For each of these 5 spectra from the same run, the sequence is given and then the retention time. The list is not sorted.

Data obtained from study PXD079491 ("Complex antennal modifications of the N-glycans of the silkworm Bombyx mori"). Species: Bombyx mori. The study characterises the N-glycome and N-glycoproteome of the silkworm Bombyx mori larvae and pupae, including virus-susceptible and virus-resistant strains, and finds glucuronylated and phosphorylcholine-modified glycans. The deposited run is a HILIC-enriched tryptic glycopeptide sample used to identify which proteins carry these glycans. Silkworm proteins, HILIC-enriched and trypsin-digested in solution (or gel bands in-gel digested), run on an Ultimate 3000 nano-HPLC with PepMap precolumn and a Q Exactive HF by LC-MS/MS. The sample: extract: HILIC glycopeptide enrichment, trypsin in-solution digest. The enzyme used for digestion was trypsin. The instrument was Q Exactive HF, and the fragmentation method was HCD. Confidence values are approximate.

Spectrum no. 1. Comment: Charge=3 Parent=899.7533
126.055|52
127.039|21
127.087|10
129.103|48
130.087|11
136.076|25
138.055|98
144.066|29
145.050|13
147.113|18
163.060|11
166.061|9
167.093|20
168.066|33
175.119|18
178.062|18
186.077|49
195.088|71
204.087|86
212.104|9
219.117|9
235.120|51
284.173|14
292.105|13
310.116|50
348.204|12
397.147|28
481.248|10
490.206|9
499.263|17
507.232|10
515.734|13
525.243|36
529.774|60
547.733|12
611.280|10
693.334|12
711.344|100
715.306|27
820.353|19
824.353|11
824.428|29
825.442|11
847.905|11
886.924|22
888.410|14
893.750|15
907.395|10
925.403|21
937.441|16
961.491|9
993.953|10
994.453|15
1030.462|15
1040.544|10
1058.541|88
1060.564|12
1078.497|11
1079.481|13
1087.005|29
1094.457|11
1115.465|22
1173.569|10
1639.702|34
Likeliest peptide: GHDSKPSDTPGPNAYDPHLPDNTHK (confident, 99%)
What each peak is: 129.103 [y1-H2O] | 130.087 [y1-NH3] | 136.076 [imm Y] | 147.113 [y1] | 167.093 [a2] | 195.088 [b2] | 212.104 [int PN] | 235.120 [int PH] | 284.173 [y2] | 292.105 [b3-H2O] | 310.116 [b3] | 348.204 [int PHL] | 397.147 [b4] | 481.248 [y8^2] | 499.263 [y4] | 507.232 [b5-H2O] | 525.243 [b5] | 529.774 [y9^2] | 693.334 [y6-H2O] | 711.344 [y6] | 820.353 [b16^2] | 824.353 [b8] | 824.428 [y7] | 886.924 [y16^2] | 893.750 [parent-H2O^3] | 907.395 [b9-H2O] | 925.403 [b9] | 937.441 [y17^2] | 961.491 [y8] | 993.953 [b19^2] | 994.453 [b19^2 isotope] | 1058.541 [y9] | 1078.497 [y20-NH3^2] | 1079.481 [b11] | 1087.005 [y20^2] | 1173.569 [y10] | 1639.702 [b16]
RT: 63.4 min

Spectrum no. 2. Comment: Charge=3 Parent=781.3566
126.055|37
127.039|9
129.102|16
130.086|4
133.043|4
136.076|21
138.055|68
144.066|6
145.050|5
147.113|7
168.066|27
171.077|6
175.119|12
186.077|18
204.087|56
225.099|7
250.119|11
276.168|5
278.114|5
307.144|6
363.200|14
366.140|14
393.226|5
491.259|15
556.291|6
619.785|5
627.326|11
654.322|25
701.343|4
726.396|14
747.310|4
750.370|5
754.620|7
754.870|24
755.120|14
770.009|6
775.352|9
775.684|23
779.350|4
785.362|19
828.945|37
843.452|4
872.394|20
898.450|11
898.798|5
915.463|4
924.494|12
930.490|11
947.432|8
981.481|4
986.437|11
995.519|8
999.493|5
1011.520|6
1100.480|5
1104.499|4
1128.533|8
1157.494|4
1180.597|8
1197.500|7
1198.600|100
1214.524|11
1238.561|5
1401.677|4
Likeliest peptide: GVVHYAVGDTEGGNNSMYQSTR (confident, 99%)
What each peak is: 129.102 [a2] | 136.076 [imm Y] | 175.119 [y1] | 276.168 [y2] | 363.200 [y3] | 393.226 [b4] | 491.259 [y4] | 556.291 [b5] | 627.326 [b6] | 654.322 [y5] | 726.396 [b7] | 775.352 [parent-H2O^3] | 775.684 [parent-NH3^3] | 779.350 [b16^2] | 785.362 [y6] | 872.394 [y7] | 898.450 [b9] | 981.481 [b10-H2O] | 986.437 [y8] | 999.493 [b10] | 1100.480 [y9] | 1128.533 [b11] | 1157.494 [y10] | 1197.500 [y11-NH3] | 1214.524 [y11]
RT: 77.3 min

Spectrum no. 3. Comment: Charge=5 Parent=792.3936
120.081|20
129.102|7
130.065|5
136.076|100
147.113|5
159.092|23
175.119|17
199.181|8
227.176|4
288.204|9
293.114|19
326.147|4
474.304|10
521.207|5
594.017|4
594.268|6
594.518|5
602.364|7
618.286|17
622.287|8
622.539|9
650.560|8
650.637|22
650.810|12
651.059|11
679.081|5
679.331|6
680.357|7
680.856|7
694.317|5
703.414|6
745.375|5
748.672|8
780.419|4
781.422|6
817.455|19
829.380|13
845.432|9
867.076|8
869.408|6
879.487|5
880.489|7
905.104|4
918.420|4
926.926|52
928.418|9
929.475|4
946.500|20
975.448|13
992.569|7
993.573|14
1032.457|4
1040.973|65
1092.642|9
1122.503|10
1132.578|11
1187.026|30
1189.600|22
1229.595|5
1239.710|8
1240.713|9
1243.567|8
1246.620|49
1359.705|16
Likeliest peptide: GPHNC(cam)HVSLTTHPAEVDPMYEIIIGGWENTQSVIR (confident, 99%)
What each peak is: 136.076 [imm Y] | 159.092 [imm W] | 175.119 [y1] | 199.181 [int II-CO] | 227.176 [int II] | 288.204 [y2] | 293.114 [int YE] | 474.304 [y4] | 521.207 [int PMYE] | 594.268 [b11-NH3^2] | 602.364 [y5] | 618.286 [b17^3] | 650.637 [b18^3] | 680.357 [y12^2] | 680.856 [y12^2 isotope] | 694.317 [b19^3] | 703.414 [y6] | 748.672 [b20^3] | 817.455 [y7] | 829.380 [b22^3] | 867.076 [b23^3] | 869.408 [b16^2] | 918.420 [b17-NH3^2] | 926.926 [b17^2] | 929.475 [y8-NH3] | 946.500 [y8] | 975.448 [b18^2] | 1032.457 [b19-NH3^2] | 1040.973 [b19^2] | 1122.503 [b20^2] | 1132.578 [y9] | 1187.026 [b21^2] | 1189.600 [y10] | 1229.595 [y11-NH3] | 1243.567 [b22^2] | 1246.620 [y11] | 1359.705 [y12]
RT: 199.7 min

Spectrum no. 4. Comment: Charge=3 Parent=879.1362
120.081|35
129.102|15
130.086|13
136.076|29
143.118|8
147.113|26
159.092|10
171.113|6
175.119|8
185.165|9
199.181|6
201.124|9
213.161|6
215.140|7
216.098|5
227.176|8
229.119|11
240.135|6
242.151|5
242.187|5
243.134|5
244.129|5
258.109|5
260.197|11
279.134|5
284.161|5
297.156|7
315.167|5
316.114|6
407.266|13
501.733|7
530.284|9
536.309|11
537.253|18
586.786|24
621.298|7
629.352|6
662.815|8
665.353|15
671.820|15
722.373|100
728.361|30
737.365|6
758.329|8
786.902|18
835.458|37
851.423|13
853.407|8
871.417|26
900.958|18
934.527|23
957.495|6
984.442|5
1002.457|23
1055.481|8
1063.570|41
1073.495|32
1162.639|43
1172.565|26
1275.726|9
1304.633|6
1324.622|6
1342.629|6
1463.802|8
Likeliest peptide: AGSVQEDALMAVSTLVEVLGEEFLK (confident, 99%)
What each peak is: 120.081 [imm F] | 129.102 [y1-H2O] | 130.086 [y1-NH3] | 143.118 [int AV-CO] | 147.113 [y1] | 171.113 [int AV] | 185.165 [int LV-CO] | 201.124 [int VE-CO] | 213.161 [int LV] | 215.140 [int TL] | 216.098 [b3] | 229.119 [int VE] | 242.187 [y2-H2O] | 244.129 [int GSV] | 258.109 [int QE] | 260.197 [y2] | 297.156 [b4-H2O] | 315.167 [b4] | 316.114 [int EDA] | 407.266 [y3] | 536.309 [y4] | 665.353 [y5] | 722.373 [y6] | 758.329 [b8] | 835.458 [y7] | 853.407 [b9-H2O] | 871.417 [b9] | 934.527 [y8] | 984.442 [b10-H2O] | 1002.457 [b10] | 1055.481 [b11-H2O] | 1063.570 [y9] | 1073.495 [b11] | 1162.639 [y10] | 1172.565 [b12] | 1275.726 [y11] | 1342.629 [b14-H2O] | 1463.802 [y13]
RT: 222.0 min

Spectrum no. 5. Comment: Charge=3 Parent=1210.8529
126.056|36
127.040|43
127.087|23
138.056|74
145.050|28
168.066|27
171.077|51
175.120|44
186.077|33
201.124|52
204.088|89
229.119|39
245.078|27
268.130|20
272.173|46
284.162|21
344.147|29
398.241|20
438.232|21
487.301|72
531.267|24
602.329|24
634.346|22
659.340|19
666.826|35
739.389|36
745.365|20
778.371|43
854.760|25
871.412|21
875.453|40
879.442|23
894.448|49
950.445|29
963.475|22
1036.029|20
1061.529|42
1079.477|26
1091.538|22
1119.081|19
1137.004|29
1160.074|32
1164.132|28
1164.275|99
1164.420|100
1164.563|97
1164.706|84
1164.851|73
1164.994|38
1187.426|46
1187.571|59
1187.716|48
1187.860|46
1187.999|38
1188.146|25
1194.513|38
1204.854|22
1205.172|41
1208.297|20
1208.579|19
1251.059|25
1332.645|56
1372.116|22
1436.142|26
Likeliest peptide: VEDEDGDGANQLDDEEGTWSETFQSHHDSKPR (confident, 99%)
What each peak is: 175.120 [y1] | 201.124 [a2] | 229.119 [b2] | 272.173 [y2] | 344.147 [b3] | 487.301 [y4] | 602.329 [y5] | 739.389 [y6] | 778.371 [y13^2] | 871.412 [y14^2] | 950.445 [y16^2] | 963.475 [y8] | 1091.538 [y9] | 1137.004 [y19^2] | 1194.513 [y20^2] | 1204.854 [parent-H2O^3] | 1205.172 [parent-NH3^3] | 1251.059 [y21^2] | 1372.116 [y23^2] | 1436.142 [y25^2]
RT: 109.7 min